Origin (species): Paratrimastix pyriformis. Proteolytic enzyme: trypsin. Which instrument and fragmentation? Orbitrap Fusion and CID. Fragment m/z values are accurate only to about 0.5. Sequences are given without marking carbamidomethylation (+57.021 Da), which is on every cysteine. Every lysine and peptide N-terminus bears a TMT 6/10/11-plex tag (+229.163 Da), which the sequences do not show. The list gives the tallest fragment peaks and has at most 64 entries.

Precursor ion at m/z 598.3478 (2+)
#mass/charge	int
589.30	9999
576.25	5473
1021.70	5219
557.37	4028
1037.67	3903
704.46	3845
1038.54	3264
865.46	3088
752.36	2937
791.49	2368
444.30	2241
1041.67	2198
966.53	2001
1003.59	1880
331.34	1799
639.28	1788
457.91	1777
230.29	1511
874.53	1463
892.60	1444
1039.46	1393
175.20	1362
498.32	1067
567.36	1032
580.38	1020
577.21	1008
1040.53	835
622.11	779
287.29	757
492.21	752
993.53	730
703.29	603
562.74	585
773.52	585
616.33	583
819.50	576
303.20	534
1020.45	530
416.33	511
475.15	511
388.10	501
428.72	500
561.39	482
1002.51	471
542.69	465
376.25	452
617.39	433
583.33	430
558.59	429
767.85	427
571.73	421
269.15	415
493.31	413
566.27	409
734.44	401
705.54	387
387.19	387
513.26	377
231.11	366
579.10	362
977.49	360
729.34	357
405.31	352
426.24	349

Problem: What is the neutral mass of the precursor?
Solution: The calculation (m/z − 1.00728) × 2 returns 1194.681 Da.

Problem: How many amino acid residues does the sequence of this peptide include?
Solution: Length: 8 residues.

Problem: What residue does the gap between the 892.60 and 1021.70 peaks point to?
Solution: gap=129.10; residue=glutamate (E); residue mass=129.04

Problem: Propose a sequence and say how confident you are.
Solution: TILFSTER - very strong, 99%

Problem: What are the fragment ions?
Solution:
175.20  y1
405.31  y3
492.21  y4
639.28  y5
752.36  y6
865.46  y7
331.34  b1
444.30  b2
557.37  b3
704.46  b4
791.49  b5
892.60  b6
1021.70  b7
387.19  y3-H2O
388.10  y3-NH3
475.15  y4-NH3
734.44  y6-H2O
426.24  b2-H2O
773.52  b5-H2O
874.53  b6-H2O
1003.59  b7-H2O
303.20  a1
416.33  a2
589.30  prec-H2O++
705.54  b4 13C